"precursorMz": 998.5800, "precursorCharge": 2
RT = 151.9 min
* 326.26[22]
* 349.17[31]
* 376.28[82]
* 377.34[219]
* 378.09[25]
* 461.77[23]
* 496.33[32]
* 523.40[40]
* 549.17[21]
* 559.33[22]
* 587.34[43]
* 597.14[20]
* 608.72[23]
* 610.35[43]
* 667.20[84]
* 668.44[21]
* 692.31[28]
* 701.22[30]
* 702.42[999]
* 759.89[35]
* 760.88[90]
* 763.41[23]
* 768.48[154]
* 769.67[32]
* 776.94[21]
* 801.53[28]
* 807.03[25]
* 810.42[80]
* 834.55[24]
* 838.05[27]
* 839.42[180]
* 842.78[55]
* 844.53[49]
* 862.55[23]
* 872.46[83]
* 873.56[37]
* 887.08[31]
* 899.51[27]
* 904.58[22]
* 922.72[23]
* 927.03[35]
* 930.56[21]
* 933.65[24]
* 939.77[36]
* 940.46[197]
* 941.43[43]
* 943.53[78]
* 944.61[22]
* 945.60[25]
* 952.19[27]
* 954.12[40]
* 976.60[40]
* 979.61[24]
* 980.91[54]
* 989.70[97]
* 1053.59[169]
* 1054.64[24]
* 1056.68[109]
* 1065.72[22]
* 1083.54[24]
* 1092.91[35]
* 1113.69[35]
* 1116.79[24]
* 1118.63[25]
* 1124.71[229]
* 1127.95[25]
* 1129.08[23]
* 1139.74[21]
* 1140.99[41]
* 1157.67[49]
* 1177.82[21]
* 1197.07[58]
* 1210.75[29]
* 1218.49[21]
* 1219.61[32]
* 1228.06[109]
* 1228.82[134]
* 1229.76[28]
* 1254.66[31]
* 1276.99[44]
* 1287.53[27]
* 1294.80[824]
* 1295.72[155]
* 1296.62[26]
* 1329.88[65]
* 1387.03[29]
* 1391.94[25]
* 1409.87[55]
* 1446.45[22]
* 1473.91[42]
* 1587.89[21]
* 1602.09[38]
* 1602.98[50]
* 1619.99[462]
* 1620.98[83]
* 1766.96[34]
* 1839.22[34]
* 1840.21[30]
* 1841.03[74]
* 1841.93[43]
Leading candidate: (tmt)-FPLDGLALTATGSFK(tmt)
P(correct): 99%
Calculated mass: 1995.1447 Da
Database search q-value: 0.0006
Taxon: Paratrimastix pyriformis
Precursor neutral mass: 1995.145 Da
Order taken from the database: P2-L3, G5-L6
Peak identities:
ion	m/z
b4	702.42
y11	1294.80
y14	1619.99
y9	1124.71
b1	377.34
y7	940.46
y6	839.42
y8	1053.59
y11 iso1	1295.72
y5	768.48
b10	1228.82
b8	1056.68
parent-H2O++	989.70
y4	667.20
b6	872.46
y1	376.28
y14++	810.42
b7	943.53
b11	1329.88
y12	1409.87
a6	844.53
b9	1157.67
y7 iso1	941.43
b3	587.34
y3	610.35
b13	1473.91
y2	523.40
y14-H2O	1602.09
b6 iso1	873.56
y5 iso1	769.67
a1	349.17
b10-H2O	1210.75
b10 iso1	1229.76
y12-H2O	1391.94
y8 iso1	1054.64
b7 iso1	944.61
a3	559.33
b9-H2O	1139.74

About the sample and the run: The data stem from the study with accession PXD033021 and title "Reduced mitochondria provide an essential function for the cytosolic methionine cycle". The sample material stems from Paratrimastix pyriformis. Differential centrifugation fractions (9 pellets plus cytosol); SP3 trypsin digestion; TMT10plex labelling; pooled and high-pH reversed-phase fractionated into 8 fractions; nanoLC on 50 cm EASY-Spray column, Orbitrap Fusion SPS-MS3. Sample conditions: material: cells; tmt channels: differential centrifugation subcellular fractions (LOPIT). The protease here was trypsin. These are CID spectra acquired on Orbitrap Fusion. Fragments were measured at unit resolution, so match them within 0.5 m/z.